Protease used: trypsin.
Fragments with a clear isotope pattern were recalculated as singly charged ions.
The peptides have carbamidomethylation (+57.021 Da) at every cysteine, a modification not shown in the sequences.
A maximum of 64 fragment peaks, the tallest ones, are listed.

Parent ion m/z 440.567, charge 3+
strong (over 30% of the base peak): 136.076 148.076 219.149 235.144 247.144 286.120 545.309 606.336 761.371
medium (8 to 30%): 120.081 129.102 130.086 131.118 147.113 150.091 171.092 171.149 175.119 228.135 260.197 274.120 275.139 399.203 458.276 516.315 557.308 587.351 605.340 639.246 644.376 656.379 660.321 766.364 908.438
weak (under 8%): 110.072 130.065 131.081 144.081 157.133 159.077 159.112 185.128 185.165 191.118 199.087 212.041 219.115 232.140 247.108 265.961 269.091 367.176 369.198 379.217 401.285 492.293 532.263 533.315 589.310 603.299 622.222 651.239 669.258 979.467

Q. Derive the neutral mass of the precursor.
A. Mass (neutral) 1318.679 Da, computed as (m/z − 1.00728) × 3.

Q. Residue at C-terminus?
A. Residue: arginine (R).

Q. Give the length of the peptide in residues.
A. Its length is 13 residues.

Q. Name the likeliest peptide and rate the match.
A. {"AGVIAFTGAYHGR": "99%"}

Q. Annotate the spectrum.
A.
imm H 110.072
imm F 120.081
imm Y 136.076
y1 175.119
b3 228.135
y2 232.140
y3 369.198
y4 532.263
y5 603.299
y6 660.321
y7 761.371
y8 908.438
y9 979.467

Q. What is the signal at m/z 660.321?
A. m/z 660.321 is assigned as y6, that is, the last 6 residues (GAYHGR), charge 1+.